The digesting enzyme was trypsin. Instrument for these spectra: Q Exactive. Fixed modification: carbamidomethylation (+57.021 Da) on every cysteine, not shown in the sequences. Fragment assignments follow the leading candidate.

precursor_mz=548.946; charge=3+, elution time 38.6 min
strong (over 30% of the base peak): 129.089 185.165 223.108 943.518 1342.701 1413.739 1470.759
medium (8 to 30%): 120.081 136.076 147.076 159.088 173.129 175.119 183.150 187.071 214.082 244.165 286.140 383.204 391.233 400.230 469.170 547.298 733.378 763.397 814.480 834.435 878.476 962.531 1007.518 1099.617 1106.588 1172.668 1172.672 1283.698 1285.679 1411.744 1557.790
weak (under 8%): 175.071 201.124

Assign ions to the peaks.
{"120.081": "immonium F", "147.076": "a2", "175.071": "b2", "175.119": "y1", "187.071": "internal-AD", "214.082": "b3-H2O", "383.204": "y4-NH3", "400.230": "y4", "547.298": "y5", "733.378": "y6", "943.518": "y8", "1099.617": "y9", "1285.679": "y11", "1342.701": "y12", "1413.739": "y13", "1470.759": "y14", "1557.790": "y15"}

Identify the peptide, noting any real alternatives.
{"SSGAGADRPLWFPGAR": "99%"}
Likely also present: VIQEPIKAGSLDFPK, charge 3, m/z 547.98; its peaks: y2 244.165, y3 391.233, y7 763.397, y8 834.435, y9 962.531, y11 1172.668